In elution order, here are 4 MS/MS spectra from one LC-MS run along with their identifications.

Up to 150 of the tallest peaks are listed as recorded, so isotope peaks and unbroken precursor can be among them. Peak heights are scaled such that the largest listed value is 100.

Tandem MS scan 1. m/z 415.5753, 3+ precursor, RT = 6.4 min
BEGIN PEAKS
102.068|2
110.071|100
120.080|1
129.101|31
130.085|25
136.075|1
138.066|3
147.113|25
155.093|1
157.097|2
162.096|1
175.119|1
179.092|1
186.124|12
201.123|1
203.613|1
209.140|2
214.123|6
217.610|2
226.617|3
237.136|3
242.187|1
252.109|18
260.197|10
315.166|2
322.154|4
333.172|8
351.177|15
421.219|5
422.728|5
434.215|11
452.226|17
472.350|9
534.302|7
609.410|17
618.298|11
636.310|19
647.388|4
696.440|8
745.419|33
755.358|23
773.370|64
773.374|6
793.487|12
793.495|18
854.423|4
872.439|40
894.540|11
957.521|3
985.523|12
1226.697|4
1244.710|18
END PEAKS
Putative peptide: HNVTPSHVLLK
Estimated probability: 99%
Competing matches: nothing close
Peaks accounted for: 110.07 = imm. H | 129.10 = y1-H2O | 130.09 = y1-NH3 | 147.11 = y1 | 201.12 = int. VT | 209.14 = int. HV-CO | 217.61 = b4-H2O++ | 226.62 = b4++ | 237.14 = int. HV | 242.19 = y2-H2O | 252.11 = b2 | 260.20 = y2 | 315.17 = int. NVT | 351.18 = b3 | 421.22 = int. PSHV | 434.22 = b4-H2O | 452.23 = b4 | 472.35 = y4 | 534.30 = int. PSHVL | 609.41 = y5 | 618.30 = b6-H2O | 636.31 = b6 | 647.39 = int. PSHVLL | 696.44 = y6 | 755.36 = b7-H2O | 773.37 = b7 | 793.50 = y7 | 854.42 = b8-H2O | 872.44 = b8 | 894.54 = y8 | 957.52 = a9 | 985.52 = b9 | 1244.71 = precursor

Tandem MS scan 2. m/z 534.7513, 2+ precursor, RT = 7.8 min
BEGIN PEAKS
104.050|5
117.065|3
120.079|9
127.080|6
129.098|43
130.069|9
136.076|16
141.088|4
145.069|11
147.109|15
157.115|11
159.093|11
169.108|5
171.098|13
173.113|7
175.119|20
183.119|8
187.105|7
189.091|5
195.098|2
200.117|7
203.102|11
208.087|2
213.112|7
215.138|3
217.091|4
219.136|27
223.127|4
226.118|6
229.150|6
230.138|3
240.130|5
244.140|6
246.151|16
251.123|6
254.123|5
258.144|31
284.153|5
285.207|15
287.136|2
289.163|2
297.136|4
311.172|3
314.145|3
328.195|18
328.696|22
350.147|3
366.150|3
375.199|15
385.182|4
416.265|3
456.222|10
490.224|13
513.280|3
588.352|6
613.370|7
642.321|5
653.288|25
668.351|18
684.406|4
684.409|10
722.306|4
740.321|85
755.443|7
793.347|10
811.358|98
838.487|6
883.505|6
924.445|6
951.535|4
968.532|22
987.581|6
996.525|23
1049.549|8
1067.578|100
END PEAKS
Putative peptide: SGLASYDEAR
Estimated probability: 99%
Competing matches: nothing close
Peaks accounted for: 117.07 = a2 | 136.08 = imm. Y | 175.12 = y1 | 258.14 = b3 | 311.17 = b4-H2O | 375.20 = y3 | 490.22 = y4 | 653.29 = y5 | 722.31 = y6-H2O | 740.32 = y6 | 793.35 = y7-H2O | 811.36 = y7 | 924.45 = y8

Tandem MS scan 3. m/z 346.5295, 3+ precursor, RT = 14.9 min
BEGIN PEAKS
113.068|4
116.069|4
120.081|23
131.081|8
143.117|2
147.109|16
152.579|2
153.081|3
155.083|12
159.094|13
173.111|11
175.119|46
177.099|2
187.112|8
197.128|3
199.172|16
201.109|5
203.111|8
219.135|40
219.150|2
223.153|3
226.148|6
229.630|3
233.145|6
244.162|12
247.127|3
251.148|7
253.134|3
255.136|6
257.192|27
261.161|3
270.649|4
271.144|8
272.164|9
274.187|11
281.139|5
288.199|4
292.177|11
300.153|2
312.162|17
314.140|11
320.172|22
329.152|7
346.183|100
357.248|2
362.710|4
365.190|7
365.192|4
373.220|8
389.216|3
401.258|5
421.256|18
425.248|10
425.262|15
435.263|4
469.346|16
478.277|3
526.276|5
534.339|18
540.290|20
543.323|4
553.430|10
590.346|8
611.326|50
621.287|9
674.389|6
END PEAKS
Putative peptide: EALIADIHR
Estimated probability: 95%
Competing matches: nothing close
Peaks accounted for: 175.12 = y1 | 270.65 = y4++ | 300.15 = int. IAD | 362.71 = y6++ | 425.26 = y3 | 540.29 = y4 | 611.33 = y5

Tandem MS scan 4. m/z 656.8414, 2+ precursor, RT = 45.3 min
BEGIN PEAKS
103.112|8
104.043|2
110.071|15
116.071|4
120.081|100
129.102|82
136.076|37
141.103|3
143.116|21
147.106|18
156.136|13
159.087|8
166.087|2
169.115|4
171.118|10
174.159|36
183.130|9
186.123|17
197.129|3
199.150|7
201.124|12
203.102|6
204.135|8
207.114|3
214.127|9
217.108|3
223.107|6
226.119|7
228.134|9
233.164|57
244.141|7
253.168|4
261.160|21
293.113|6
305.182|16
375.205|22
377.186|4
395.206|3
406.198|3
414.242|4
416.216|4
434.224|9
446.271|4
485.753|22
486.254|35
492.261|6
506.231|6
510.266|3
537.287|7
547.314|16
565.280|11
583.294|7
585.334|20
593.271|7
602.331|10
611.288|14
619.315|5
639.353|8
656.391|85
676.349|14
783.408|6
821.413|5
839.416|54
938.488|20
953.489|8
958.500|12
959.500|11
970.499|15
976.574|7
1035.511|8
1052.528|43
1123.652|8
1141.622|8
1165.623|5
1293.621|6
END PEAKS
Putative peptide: FLNVYELETGK
Estimated probability: 99%
Competing matches: nothing close
Peaks accounted for: 120.08 = imm. F | 129.10 = y1-H2O | 136.08 = imm. Y | 186.12 = y2-H2O | 204.14 = y2 | 228.13 = int. LN | 233.16 = a2 | 261.16 = b2 | 293.11 = int. YE | 305.18 = y3 | 375.21 = b3 | 377.19 = int. NVY | 406.20 = int. YEL | 416.22 = y4-H2O | 434.22 = y4 | 547.31 = y5 | 619.32 = b5-H2O | 676.35 = y6 | 821.41 = y7-H2O | 839.42 = y7 | 938.49 = y8 | 1035.51 = y9-NH3 | 1052.53 = y9 | 1165.62 = y10

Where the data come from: Cleaved with trypsin.